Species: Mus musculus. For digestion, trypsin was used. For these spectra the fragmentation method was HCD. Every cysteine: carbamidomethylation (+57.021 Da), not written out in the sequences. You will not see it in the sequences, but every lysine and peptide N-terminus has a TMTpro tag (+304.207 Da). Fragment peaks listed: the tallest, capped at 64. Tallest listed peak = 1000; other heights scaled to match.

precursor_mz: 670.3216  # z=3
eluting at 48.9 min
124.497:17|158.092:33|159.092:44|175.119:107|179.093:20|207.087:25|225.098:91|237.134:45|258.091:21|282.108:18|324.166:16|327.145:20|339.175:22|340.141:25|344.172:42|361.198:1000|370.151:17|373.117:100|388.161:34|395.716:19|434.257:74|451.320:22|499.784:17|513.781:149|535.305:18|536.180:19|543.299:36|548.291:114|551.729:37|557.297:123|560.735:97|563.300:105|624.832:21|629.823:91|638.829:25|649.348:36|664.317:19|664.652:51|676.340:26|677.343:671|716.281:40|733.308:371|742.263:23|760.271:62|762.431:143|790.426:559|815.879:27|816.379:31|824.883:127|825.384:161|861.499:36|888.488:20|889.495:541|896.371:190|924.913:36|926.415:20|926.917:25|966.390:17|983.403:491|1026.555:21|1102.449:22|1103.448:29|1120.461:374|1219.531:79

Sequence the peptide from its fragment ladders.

The uncharged mass of the precursor at m/z 670.3216 (3+) is 2007.943 Da.

y ladder, read from the C-terminal end, beginning with water plus a proton (19.018):
y1 175.119: +156.101 = R
y2 361.198: +186.079 = W
y 733.308: +372.110 = a stretch of undetermined residues
y 896.371: +163.063 = Y
y 983.403: +87.032 = S
y 1120.461: +137.058 = H
y 1219.531: +99.070 = V
The last y ion falls 789.42 short of MH+, which corresponds to a stretch of undetermined residues

b series read N-terminus first; origin at a proton (1.007):
b1 434.257: +433.250 = E with the terminal +304.21
b2 563.300: +129.043 = E
b3 677.343: +114.043 = N
b4 790.426: +113.083 = L/I
b5 889.495: +99.069 = V
b6 1026.555: +137.060 = H

Partial sequence: EENLVHSY{372.110}WR. Any L could be I.

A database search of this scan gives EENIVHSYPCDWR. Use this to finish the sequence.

PC[+57.0215]D accounts for the 372.110 gap (calc. 372.110).
Total: 2007.943 Da calculated, 2007.943 Da from the precursor.

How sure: secure
Assigned peaks: 158.092 = y1-NH3, 159.092 = W immonium, 175.119 = y1, 207.087 = int HS-H2O, 225.098 = int HS, 237.134 = int VH, 258.091 = int PC, 324.166 = int VHS, 344.172 = y2-NH3, 361.198 = y2, 370.151 = int HSY-H2O, 373.117 = int PCD, 388.161 = int HSY, 434.257 = b1, 513.781 = b6^2+, 535.305 = a2, 536.180 = int YPCD, 548.291 = b7-H2O^2+, 551.729 = y8-H2O^2+, 557.297 = b7^2+, 560.735 = y8^2+, 563.300 = b2, 629.823 = b8-H2O^2+, 638.829 = b8^2+, 649.348 = a3, 664.317 = p-H2O^3+, 664.652 = p-NH3^3+, 677.343 = b3, 716.281 = y5-NH3, 733.308 = y5, 762.431 = a4, 790.426 = b4, 815.879 = b11-H2O^2+, 816.379 = b11-H2O^2+ isotope, 824.883 = b11^2+, 825.384 = b11^2+ isotope, 861.499 = a5, 889.495 = b5, 896.371 = y6, 983.403 = y7, 1026.555 = b6, 1102.449 = y8-H2O, 1103.448 = y8-H2O isotope, 1120.461 = y8, 1219.531 = y9